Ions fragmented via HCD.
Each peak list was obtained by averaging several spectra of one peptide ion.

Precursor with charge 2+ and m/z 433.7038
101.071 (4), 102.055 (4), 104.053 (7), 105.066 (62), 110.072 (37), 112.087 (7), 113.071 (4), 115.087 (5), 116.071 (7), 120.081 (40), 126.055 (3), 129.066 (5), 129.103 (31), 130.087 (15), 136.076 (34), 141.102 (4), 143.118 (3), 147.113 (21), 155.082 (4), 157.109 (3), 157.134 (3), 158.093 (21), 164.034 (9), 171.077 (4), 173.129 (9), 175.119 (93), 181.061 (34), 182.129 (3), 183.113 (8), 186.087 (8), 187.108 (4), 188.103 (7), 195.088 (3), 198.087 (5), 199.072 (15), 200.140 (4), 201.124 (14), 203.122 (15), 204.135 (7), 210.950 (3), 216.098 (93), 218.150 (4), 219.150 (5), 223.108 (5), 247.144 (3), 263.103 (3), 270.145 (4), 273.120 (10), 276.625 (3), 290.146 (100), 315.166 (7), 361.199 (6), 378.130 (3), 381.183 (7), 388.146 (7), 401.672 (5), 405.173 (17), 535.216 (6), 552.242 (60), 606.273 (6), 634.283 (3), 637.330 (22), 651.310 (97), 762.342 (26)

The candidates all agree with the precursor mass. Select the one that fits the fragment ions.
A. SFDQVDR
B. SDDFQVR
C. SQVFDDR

C
Compare the matched b and y ions: 2 for A, 1 for B and 8 for C.

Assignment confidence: 99%
Annotated peaks:
101.071: imm. Q
112.087: imm. R-NH3
120.081: imm. F
157.109: y1-H2O+
158.093: y1-NH3+
175.119: y1+
188.103: a2+
198.087: b2-H2O+
199.072: b2-NH3+
216.098: b2+
219.150: internal-VF-CO
247.144: internal-VF
263.103: internal-FD
273.120: y2-NH3+
276.625: y4++
290.146: y2+
315.166: b3+
378.130: internal-FDD
381.183: y6-H2O++
388.146: y3-NH3+
405.173: y3+
535.216: y4-NH3+
552.242: y4+
634.283: y5-NH3+
651.310: y5+
762.342: y6-NH3+